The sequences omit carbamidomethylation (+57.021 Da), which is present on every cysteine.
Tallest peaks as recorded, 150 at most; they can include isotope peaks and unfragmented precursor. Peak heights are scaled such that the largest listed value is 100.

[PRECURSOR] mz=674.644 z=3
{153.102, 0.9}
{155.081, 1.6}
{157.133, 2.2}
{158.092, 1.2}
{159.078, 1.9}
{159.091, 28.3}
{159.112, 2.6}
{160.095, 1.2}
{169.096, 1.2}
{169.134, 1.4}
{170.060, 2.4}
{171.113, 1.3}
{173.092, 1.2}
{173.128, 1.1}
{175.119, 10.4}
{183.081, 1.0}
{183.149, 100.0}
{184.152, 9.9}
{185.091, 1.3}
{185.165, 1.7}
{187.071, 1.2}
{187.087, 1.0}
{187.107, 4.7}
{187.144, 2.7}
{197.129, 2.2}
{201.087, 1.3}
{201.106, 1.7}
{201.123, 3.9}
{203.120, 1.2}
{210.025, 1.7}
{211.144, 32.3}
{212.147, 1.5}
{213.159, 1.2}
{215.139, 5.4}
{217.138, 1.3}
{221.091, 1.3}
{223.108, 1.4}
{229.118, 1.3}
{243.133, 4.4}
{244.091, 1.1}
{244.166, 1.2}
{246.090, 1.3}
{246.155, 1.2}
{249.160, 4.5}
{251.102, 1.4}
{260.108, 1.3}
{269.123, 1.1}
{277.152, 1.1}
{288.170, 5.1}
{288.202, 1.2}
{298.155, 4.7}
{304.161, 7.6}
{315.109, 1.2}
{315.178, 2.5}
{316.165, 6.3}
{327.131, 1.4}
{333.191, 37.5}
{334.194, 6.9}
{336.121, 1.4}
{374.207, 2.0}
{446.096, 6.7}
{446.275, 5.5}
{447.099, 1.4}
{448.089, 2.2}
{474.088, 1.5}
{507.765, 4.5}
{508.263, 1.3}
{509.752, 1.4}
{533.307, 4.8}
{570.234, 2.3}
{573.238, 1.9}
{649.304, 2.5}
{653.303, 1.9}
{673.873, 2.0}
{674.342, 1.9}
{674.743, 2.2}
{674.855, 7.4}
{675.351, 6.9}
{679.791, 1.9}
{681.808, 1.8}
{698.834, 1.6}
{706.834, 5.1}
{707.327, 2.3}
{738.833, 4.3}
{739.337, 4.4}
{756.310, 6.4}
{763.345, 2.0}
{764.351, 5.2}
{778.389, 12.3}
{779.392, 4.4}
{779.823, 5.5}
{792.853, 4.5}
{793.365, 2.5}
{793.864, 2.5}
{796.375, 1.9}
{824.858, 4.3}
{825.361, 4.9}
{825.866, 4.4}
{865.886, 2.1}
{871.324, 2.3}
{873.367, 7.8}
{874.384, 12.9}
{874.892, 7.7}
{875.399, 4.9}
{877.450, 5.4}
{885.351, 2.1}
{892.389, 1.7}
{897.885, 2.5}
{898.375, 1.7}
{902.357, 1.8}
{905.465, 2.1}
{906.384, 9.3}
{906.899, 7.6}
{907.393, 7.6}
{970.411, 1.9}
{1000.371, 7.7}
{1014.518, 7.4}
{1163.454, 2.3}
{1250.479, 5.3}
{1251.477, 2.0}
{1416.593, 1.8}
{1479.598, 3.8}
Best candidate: PIYGDNGSGM[Oxidation]HVNMSIWK, 99%
Formula: C88H132N24O27S2
Theoretical neutral mass: 2020.9135 Da
Intensity explained: 58%
Cleavages seen: 12 of 17
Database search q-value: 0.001
Organism: Ruegeria pomeroyi
Residues the ladder does not order: P1-I2, G4-D5, S8-M10, W17-K18
Interpreted peaks:
183.15 a2
333.19 y2
211.14 b2
159.09 Imm-W
778.39 y6
184.15 a2 isotope
906.38 y16^2+
1014.52 y8
334.19 y2 isotope
316.17 y2-17
446.28 y3
779.82 b15-18^2+
877.45 y7
706.83 y13-64^2+
825.36 y15^2+ isotope
533.31 y4
507.77 y8^2+
249.16 int. IY-28
739.34 y13^2+ isotope
779.39 y6 isotope
825.87 y15^2+ 2nd isotope
824.86 y15^2+
738.83 y13^2+
201.12 int. SI
315.18 y2-18
897.89 y16-17^2+
374.21 b3
573.24 b11^2+
679.79 b13^2+
653.30 y11^2+
681.81 y12^2+
212.15 b2 isotope
336.12 int. YGD
508.26 y8^2+ isotope
221.09 int. YG
246.09 int. NM
160.10 Imm-W isotope
173.13 int. SI-28
277.15 int. IY

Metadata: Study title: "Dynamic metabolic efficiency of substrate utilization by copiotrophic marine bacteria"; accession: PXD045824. Species listed for the study: Alteromonas macleodii and Ruegeria pomeroyi DSS-3. Conditions of this sample: strain: DSS-3; material: cells; medium: acetate. Enzymatic digestion was performed using trypsin. The mass spectrometer used for acquisition was Orbitrap Fusion.